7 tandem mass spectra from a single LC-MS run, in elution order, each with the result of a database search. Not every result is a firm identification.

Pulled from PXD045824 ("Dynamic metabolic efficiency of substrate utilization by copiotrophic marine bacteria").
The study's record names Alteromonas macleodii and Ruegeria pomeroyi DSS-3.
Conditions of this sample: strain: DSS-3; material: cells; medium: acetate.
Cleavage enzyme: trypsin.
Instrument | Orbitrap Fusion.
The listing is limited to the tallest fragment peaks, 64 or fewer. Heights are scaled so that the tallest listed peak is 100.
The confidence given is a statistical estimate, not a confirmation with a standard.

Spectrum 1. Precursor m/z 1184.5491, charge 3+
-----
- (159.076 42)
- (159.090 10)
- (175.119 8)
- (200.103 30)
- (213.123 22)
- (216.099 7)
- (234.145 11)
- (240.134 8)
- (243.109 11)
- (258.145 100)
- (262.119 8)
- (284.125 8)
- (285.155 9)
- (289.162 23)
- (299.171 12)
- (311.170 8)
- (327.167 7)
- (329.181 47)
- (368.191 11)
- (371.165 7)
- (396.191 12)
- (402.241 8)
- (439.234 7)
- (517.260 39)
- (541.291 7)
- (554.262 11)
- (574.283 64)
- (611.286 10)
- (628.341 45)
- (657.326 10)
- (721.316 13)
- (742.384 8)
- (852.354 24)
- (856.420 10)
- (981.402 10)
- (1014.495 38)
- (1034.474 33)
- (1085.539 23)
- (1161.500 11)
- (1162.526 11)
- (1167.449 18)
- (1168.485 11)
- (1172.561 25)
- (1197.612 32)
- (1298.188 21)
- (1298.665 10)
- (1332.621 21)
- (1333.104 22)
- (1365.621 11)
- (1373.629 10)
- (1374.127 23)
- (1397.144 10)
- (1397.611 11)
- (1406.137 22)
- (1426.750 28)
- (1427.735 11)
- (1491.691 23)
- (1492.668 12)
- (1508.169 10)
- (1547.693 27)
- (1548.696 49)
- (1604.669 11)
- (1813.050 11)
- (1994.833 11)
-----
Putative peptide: SAVAQNGIFNNISQLWNHNQFWEMM[+15.9949]GPGESK selected as M+1 [0.85]; or another sequence or form [0.15]
Mods: oxidation on M25
Monoisotopic mass: 3549.6194 Da
Neutral mass: 3550.625 Da (M+1 peak)
Ions assigned:
-----
- (159.076 42) (b2)
- (159.090 10) (imm(W))
- (175.119 8) (n/a)
- (200.103 30) (n/a)
- (213.123 22) (n/a)
- (216.099 7) (n/a)
- (234.145 11) (y2)
- (240.134 8) (b3-H2O)
- (243.109 11) (n/a)
- (258.145 100) (b3)
- (262.119 8) (n/a)
- (284.125 8) (internal PGE)
- (285.155 9) (internal NGI)
- (289.162 23) (n/a)
- (299.171 12) (internal VAQ)
- (311.170 8) (b4-H2O)
- (327.167 7) (n/a)
- (329.181 47) (b4)
- (368.191 11) (n/a)
- (371.165 7) (internal AQNG)
- (396.191 12) (n/a)
- (402.241 8) (n/a)
- (439.234 7) (b5-H2O)
- (517.260 39) (y5)
- (541.291 7) (n/a)
- (554.262 11) (b6-NH3)
- (574.283 64) (y6)
- (611.286 10) (n/a)
- (628.341 45) (n/a)
- (657.326 10) (n/a)
- (721.316 13) (y7)
- (742.384 8) (n/a)
- (852.354 24) (y8)
- (856.420 10) (n/a)
- (981.402 10) (y9)
- (1014.495 38) (n/a)
- (1034.474 33) (n/a)
- (1085.539 23) (n/a)
- (1161.500 11) (y19++)
- (1162.526 11) (n/a)
- (1167.449 18) (n/a)
- (1168.485 11) (n/a)
- (1172.561 25) (n/a)
- (1197.612 32) (n/a)
- (1298.188 21) (n/a)
- (1298.665 10) (n/a)
- (1332.621 21) (n/a)
- (1333.104 22) (n/a)
- (1365.621 11) (n/a)
- (1373.629 10) (n/a)
- (1374.127 23) (n/a)
- (1397.144 10) (n/a)
- (1397.611 11) (n/a)
- (1406.137 22) (n/a)
- (1426.750 28) (n/a)
- (1427.735 11) (n/a)
- (1491.691 23) (n/a)
- (1492.668 12) (n/a)
- (1508.169 10) (n/a)
- (1547.693 27) (y26++)
- (1548.696 49) (n/a)
- (1604.669 11) (n/a)
- (1813.050 11) (n/a)
- (1994.833 11) (n/a)
-----

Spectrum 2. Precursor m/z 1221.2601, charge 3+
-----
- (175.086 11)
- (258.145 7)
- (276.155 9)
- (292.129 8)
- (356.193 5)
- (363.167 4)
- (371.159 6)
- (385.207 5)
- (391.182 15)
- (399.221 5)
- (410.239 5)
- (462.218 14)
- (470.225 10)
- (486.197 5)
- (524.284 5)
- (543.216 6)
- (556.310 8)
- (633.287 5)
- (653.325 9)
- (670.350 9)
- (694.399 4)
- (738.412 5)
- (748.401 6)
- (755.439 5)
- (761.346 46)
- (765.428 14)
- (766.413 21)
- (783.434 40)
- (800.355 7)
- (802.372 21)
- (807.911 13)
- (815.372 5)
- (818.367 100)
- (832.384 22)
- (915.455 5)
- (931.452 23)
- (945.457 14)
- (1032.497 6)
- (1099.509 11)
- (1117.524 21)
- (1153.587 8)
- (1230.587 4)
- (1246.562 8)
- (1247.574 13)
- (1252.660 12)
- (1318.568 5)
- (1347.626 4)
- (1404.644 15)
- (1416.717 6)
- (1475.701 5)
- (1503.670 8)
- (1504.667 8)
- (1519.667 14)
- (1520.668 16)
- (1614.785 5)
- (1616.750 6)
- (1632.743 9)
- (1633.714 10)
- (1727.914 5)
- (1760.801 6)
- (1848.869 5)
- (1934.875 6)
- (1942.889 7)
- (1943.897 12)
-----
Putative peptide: LGASVQNIPGSEVYQALSSGAIDGTEWIGPW[+15.9949]ADEK [0.45]; or LGASVQNIPGSEVYQALSSGAIDGTEWIGP[+15.9949]WADEK [0.25]; or another sequence or form [0.30]
The peaks do not settle the modification site.
Neutral mass: 3660.758 Da
Ions assigned (top candidate):
-----
- (175.086 11) (n/a)
- (258.145 7) (y2-H2O)
- (276.155 9) (y2)
- (292.129 8) (internal YQ)
- (356.193 5) (internal QNI)
- (363.167 4) (internal YQA)
- (371.159 6) (n/a)
- (385.207 5) (n/a)
- (391.182 15) (y3)
- (399.221 5) (n/a)
- (410.239 5) (b5-H2O)
- (462.218 14) (y4)
- (470.225 10) (internal PGSEV)
- (486.197 5) (internal PW[+15.9949]AD)
- (524.284 5) (n/a)
- (543.216 6) (n/a)
- (556.310 8) (b6)
- (633.287 5) (internal PGSEVY)
- (653.325 9) (b7-NH3)
- (670.350 9) (b7)
- (694.399 4) (n/a)
- (738.412 5) (n/a)
- (748.401 6) (n/a)
- (755.439 5) (a8)
- (761.346 46) (y6)
- (765.428 14) (b8-H2O)
- (766.413 21) (b8-NH3)
- (783.434 40) (b8)
- (800.355 7) (y7-H2O)
- (802.372 21) (n/a)
- (807.911 13) (n/a)
- (815.372 5) (n/a)
- (818.367 100) (y7)
- (832.384 22) (n/a)
- (915.455 5) (n/a)
- (931.452 23) (y8)
- (945.457 14) (n/a)
- (1032.497 6) (n/a)
- (1099.509 11) (y9-H2O)
- (1117.524 21) (y9)
- (1153.587 8) (b12)
- (1230.587 4) (n/a)
- (1246.562 8) (y10)
- (1247.574 13) (y10 13C)
- (1252.660 12) (b13)
- (1318.568 5) (n/a)
- (1347.626 4) (y11)
- (1404.644 15) (y12)
- (1416.717 6) (n/a)
- (1475.701 5) (n/a)
- (1503.670 8) (n/a)
- (1504.667 8) (n/a)
- (1519.667 14) (y13)
- (1520.668 16) (y13 13C)
- (1614.785 5) (n/a)
- (1616.750 6) (n/a)
- (1632.743 9) (y14)
- (1633.714 10) (n/a)
- (1727.914 5) (b17)
- (1760.801 6) (y16)
- (1848.869 5) (n/a)
- (1934.875 6) (y18)
- (1942.889 7) (n/a)
- (1943.897 12) (n/a)
-----

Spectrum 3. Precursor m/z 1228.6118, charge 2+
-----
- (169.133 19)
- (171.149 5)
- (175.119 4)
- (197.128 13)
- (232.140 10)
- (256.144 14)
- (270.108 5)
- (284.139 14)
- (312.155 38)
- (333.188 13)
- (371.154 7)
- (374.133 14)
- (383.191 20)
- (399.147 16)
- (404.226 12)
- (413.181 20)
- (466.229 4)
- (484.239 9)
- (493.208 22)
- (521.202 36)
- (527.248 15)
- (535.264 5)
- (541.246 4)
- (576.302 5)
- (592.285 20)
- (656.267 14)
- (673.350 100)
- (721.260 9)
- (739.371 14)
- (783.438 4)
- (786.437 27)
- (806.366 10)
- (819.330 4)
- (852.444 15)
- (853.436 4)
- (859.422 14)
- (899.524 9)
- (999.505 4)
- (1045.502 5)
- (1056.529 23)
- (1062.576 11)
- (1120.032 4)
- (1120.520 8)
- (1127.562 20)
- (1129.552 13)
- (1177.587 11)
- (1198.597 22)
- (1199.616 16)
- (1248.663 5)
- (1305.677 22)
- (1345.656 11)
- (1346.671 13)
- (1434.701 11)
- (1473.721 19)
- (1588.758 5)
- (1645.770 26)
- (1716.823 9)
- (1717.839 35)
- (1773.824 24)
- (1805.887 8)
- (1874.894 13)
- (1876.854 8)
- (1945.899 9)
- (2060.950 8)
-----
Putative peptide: VVPVDATGAGDQFAAGFLFGMATGR selected as M+1 [0.99]
Mods: none
Monoisotopic mass: 2454.2002 Da
Neutral mass: 2455.209 Da (M+1 peak)
Ions assigned:
-----
- (169.133 19) (internal VP-CO)
- (171.149 5) (a2)
- (175.119 4) (y1)
- (197.128 13) (internal VP)
- (232.140 10) (y2)
- (256.144 14) (n/a)
- (270.108 5) (n/a)
- (284.139 14) (n/a)
- (312.155 38) (internal PVD)
- (333.188 13) (y3)
- (371.154 7) (n/a)
- (374.133 14) (n/a)
- (383.191 20) (internal PVDA)
- (399.147 16) (n/a)
- (404.226 12) (y4)
- (413.181 20) (n/a)
- (466.229 4) (n/a)
- (484.239 9) (internal PVDAT)
- (493.208 22) (n/a)
- (521.202 36) (n/a)
- (527.248 15) (n/a)
- (535.264 5) (y5)
- (541.246 4) (n/a)
- (576.302 5) (n/a)
- (592.285 20) (y6)
- (656.267 14) (n/a)
- (673.350 100) (y13++)
- (721.260 9) (n/a)
- (739.371 14) (n/a)
- (783.438 4) (n/a)
- (786.437 27) (n/a)
- (806.366 10) (n/a)
- (819.330 4) (n/a)
- (852.444 15) (y8)
- (853.436 4) (n/a)
- (859.422 14) (n/a)
- (899.524 9) (n/a)
- (999.505 4) (y9)
- (1045.502 5) (n/a)
- (1056.529 23) (y10)
- (1062.576 11) (n/a)
- (1120.032 4) (y23-H2O++)
- (1120.520 8) (y23-NH3++)
- (1127.562 20) (y11)
- (1129.552 13) (n/a)
- (1177.587 11) (n/a)
- (1198.597 22) (y12)
- (1199.616 16) (n/a)
- (1248.663 5) (n/a)
- (1305.677 22) (n/a)
- (1345.656 11) (y13)
- (1346.671 13) (y13 13C)
- (1434.701 11) (n/a)
- (1473.721 19) (y14)
- (1588.758 5) (y15)
- (1645.770 26) (y16)
- (1716.823 9) (y17)
- (1717.839 35) (y17 13C)
- (1773.824 24) (y18)
- (1805.887 8) (n/a)
- (1874.894 13) (y19)
- (1876.854 8) (n/a)
- (1945.899 9) (y20)
- (2060.950 8) (y21)
-----

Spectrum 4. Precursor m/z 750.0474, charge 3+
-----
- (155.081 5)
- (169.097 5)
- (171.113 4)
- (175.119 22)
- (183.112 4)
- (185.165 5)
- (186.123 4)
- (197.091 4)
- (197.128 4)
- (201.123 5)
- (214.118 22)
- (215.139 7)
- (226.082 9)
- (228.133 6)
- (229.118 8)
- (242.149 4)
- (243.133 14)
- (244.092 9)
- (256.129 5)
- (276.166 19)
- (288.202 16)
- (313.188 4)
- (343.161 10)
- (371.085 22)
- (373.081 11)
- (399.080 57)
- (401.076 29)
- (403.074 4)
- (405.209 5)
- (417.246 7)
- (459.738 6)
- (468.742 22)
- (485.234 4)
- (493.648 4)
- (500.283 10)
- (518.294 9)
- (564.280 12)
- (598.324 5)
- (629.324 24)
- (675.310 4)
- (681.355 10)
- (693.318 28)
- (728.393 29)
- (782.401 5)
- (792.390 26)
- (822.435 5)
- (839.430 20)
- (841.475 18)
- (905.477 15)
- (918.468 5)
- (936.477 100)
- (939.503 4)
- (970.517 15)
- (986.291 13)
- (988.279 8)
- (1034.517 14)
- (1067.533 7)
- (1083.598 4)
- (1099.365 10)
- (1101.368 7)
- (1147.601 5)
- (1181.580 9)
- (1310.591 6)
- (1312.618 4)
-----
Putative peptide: VNVGN[+0.9840]IIGAVENMPGTYLETR [0.98]
Mods: deamidation on N5
Monoisotopic mass: 2247.1205 Da
Neutral mass: 2247.120 Da
Ions assigned:
-----
- (155.081 5) (n/a)
- (169.097 5) (n/a)
- (171.113 4) (n/a)
- (175.119 22) (y1)
- (183.112 4) (n/a)
- (185.165 5) (n/a)
- (186.123 4) (a2)
- (197.091 4) (b2-NH3)
- (197.128 4) (n/a)
- (201.123 5) (n/a)
- (214.118 22) (b2)
- (215.139 7) (n/a)
- (226.082 9) (n/a)
- (228.133 6) (internal GAV)
- (229.118 8) (n/a)
- (242.149 4) (internal IGA)
- (243.133 14) (n/a)
- (244.092 9) (n/a)
- (256.129 5) (internal PGT)
- (276.166 19) (y2)
- (288.202 16) (n/a)
- (313.188 4) (b3)
- (343.161 10) (internal VEN)
- (371.085 22) (n/a)
- (373.081 11) (n/a)
- (399.080 57) (n/a)
- (401.076 29) (n/a)
- (403.074 4) (n/a)
- (405.209 5) (y3)
- (417.246 7) (n/a)
- (459.738 6) (y8-H2O++)
- (468.742 22) (y8++)
- (485.234 4) (b5)
- (493.648 4) (n/a)
- (500.283 10) (y4-H2O)
- (518.294 9) (y4)
- (564.280 12) (n/a)
- (598.324 5) (b6)
- (629.324 24) (n/a)
- (675.310 4) (n/a)
- (681.355 10) (y5)
- (693.318 28) (n/a)
- (728.393 29) (n/a)
- (782.401 5) (y6)
- (792.390 26) (n/a)
- (822.435 5) (b9-NH3)
- (839.430 20) (y7)
- (841.475 18) (n/a)
- (905.477 15) (n/a)
- (918.468 5) (y8-H2O)
- (936.477 100) (y8)
- (939.503 4) (n/a)
- (970.517 15) (n/a)
- (986.291 13) (n/a)
- (988.279 8) (n/a)
- (1034.517 14) (n/a)
- (1067.533 7) (n/a)
- (1083.598 4) (n/a)
- (1099.365 10) (n/a)
- (1101.368 7) (n/a)
- (1147.601 5) (n/a)
- (1181.580 9) (n/a)
- (1310.591 6) (y11)
- (1312.618 4) (n/a)
-----

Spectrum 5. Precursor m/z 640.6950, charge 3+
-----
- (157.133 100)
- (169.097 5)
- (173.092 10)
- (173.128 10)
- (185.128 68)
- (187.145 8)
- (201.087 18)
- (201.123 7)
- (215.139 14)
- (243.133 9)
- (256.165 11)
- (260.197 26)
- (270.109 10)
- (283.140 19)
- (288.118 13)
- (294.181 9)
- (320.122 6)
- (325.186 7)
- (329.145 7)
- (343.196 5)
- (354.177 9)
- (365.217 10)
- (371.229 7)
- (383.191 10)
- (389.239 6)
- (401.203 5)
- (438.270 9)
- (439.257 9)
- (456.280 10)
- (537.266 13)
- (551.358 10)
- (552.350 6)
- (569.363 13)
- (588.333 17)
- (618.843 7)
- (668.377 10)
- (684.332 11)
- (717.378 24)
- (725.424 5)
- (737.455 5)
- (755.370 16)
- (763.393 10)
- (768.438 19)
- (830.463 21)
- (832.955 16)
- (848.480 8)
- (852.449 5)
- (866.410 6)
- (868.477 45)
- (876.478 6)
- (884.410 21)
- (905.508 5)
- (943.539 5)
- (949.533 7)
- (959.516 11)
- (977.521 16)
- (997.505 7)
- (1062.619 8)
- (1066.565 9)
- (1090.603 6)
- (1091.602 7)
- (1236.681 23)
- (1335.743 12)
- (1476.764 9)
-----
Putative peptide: not identified
Neutral mass: 1919.063 Da

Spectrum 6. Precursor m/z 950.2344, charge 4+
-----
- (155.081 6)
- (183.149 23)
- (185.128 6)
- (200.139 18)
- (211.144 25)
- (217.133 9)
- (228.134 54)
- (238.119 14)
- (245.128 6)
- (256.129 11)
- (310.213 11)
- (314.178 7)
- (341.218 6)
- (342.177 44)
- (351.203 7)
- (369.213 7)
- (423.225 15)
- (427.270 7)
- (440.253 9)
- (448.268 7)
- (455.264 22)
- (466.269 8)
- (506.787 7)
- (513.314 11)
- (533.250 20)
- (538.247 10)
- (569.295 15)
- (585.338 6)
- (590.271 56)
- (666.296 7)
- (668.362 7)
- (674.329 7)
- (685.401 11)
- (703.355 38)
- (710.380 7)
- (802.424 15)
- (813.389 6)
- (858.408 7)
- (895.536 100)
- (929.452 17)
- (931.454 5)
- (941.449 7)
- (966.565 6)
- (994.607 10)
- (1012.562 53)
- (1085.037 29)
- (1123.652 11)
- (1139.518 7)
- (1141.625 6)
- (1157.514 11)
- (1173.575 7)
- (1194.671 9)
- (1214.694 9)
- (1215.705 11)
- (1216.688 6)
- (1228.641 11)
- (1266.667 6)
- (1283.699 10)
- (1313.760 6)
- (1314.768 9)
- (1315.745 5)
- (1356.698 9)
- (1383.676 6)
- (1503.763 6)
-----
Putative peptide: NLNIPGTPIFMNAPFPPLDDQFGASEPLVIGPTC[+57.0215]R selected as M+2 [0.85]; or NLNIPGTPIFMN[+0.9840]APFPPLDDQFGASEPLVIGPTC[+57.0215]R selected as M+1 [0.05]
A deamidated peptide is hard to tell from a heavier isotope of the unmodified one.
Mods: carbamidomethylation on C34
Monoisotopic mass: 3794.8800 Da
Neutral mass: 3796.908 Da (M+2 peak)
Ions assigned (top candidate):
-----
- (155.081 6) (internal PG)
- (183.149 23) (internal IP-CO)
- (185.128 6) (n/a)
- (200.139 18) (a2)
- (211.144 25) (internal IP)
- (217.133 9) (internal PF-CO)
- (228.134 54) (b2)
- (238.119 14) (internal PGT-H2O)
- (245.128 6) (internal PF)
- (256.129 11) (internal PGT)
- (310.213 11) (internal PLV)
- (314.178 7) (a3)
- (341.218 6) (internal LNI)
- (342.177 44) (b3)
- (351.203 7) (n/a)
- (369.213 7) (internal IPGT)
- (423.225 15) (internal PPLD)
- (427.270 7) (n/a)
- (440.253 9) (n/a)
- (448.268 7) (n/a)
- (455.264 22) (b4)
- (466.269 8) (internal PGTPI)
- (506.787 7) (y9++)
- (513.314 11) (n/a)
- (533.250 20) (y4)
- (538.247 10) (internal PPLDD)
- (569.295 15) (n/a)
- (585.338 6) (n/a)
- (590.271 56) (y5)
- (666.296 7) (n/a)
- (668.362 7) (n/a)
- (674.329 7) (internal PIFMNA)
- (685.401 11) (n/a)
- (703.355 38) (y6)
- (710.380 7) (b7)
- (802.424 15) (y7)
- (813.389 6) (n/a)
- (858.408 7) (n/a)
- (895.536 100) (n/a)
- (929.452 17) (n/a)
- (931.454 5) (n/a)
- (941.449 7) (n/a)
- (966.565 6) (n/a)
- (994.607 10) (n/a)
- (1012.562 53) (y9)
- (1085.037 29) (y20++)
- (1123.652 11) (n/a)
- (1139.518 7) (n/a)
- (1141.625 6) (n/a)
- (1157.514 11) (n/a)
- (1173.575 7) (n/a)
- (1194.671 9) (n/a)
- (1214.694 9) (n/a)
- (1215.705 11) (n/a)
- (1216.688 6) (n/a)
- (1228.641 11) (y11)
- (1266.667 6) (n/a)
- (1283.699 10) (n/a)
- (1313.760 6) (n/a)
- (1314.768 9) (n/a)
- (1315.745 5) (n/a)
- (1356.698 9) (y13)
- (1383.676 6) (n/a)
- (1503.763 6) (y14)
-----

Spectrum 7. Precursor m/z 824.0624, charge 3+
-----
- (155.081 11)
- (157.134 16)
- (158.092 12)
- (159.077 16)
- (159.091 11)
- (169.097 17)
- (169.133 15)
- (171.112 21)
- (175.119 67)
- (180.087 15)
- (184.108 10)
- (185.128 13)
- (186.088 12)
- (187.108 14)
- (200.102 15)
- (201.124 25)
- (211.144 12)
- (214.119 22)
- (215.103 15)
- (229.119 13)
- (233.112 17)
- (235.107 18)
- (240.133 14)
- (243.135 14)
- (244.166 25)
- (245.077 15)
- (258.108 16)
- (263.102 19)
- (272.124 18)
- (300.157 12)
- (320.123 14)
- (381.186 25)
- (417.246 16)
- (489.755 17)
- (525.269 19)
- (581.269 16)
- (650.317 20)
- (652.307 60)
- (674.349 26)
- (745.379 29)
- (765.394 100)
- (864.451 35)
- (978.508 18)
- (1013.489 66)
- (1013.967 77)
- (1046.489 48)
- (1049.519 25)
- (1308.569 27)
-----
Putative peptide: SGVHAEAIVNALDFPYFGDLVVD + a sodium ion in place of a proton (+21.982 Da) (site open) [0.90]
Neutral mass: 2469.165 Da
Ions assigned:
-----
- (155.081 11) (n/a)
- (157.134 16) (n/a)
- (158.092 12) (n/a)
- (159.077 16) (n/a)
- (159.091 11) (n/a)
- (169.097 17) (n/a)
- (169.133 15) (n/a)
- (171.112 21) (n/a)
- (175.119 67) (n/a)
- (180.087 15) (n/a)
- (184.108 10) (n/a)
- (185.128 13) (n/a)
- (186.088 12) (n/a)
- (187.108 14) (n/a)
- (200.102 15) (n/a)
- (201.124 25) (n/a)
- (211.144 12) (n/a)
- (214.119 22) (n/a)
- (215.103 15) (y2-H2O)
- (229.119 13) (n/a)
- (233.112 17) (y2)
- (235.107 18) (n/a)
- (240.133 14) (n/a)
- (243.135 14) (n/a)
- (244.166 25) (n/a)
- (245.077 15) (n/a)
- (258.108 16) (n/a)
- (263.102 19) (n/a)
- (272.124 18) (internal AEA)
- (300.157 12) (n/a)
- (320.123 14) (internal FGD)
- (381.186 25) (b4)
- (417.246 16) (n/a)
- (489.755 17) (b10++)
- (525.269 19) (b11++)
- (581.269 16) (b6)
- (650.317 20) (b13++)
- (652.307 60) (b7)
- (674.349 26) (n/a)
- (745.379 29) (n/a)
- (765.394 100) (b8)
- (864.451 35) (b9)
- (978.508 18) (b10)
- (1013.489 66) (b19++)
- (1013.967 77) (n/a)
- (1046.489 48) (n/a)
- (1049.519 25) (b11)
- (1308.569 27) (y11)
-----